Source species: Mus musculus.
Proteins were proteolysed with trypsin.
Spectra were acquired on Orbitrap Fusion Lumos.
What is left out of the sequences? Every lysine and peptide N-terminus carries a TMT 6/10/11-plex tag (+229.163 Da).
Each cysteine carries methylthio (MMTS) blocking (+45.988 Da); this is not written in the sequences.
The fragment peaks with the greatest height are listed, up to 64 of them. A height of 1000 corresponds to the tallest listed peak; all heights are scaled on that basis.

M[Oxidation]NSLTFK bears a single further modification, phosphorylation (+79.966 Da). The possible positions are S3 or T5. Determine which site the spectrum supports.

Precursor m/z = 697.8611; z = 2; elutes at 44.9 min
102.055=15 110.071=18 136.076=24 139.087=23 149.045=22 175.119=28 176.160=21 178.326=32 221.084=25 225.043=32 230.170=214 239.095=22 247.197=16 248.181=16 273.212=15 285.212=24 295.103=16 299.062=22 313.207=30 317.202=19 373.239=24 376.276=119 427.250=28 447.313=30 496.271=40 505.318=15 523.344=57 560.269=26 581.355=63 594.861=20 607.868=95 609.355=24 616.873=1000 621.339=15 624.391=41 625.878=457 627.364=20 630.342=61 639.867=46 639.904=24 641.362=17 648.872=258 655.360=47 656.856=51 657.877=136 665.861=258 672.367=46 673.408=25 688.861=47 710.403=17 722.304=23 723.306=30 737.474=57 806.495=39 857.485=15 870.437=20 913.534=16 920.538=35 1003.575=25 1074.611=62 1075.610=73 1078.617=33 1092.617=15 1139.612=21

The modification resides on S3; written in full, M[Oxidation]NS[Phospho]LTFK. For y3 at 624.391 and y4 at 737.474, S3 gives a match and placement on T5 gives none.

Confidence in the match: confident, 99%
Matched peaks: tag ion (230.170), y1 (376.276), b2-64 (427.250), y2 (523.344), b3-98 (560.269), y3 (624.391), p-98^2 (648.872), p-64^2 (665.861), p-18^2 (688.861), y4 (737.474), y5-98 (806.495), y6-98 (920.538)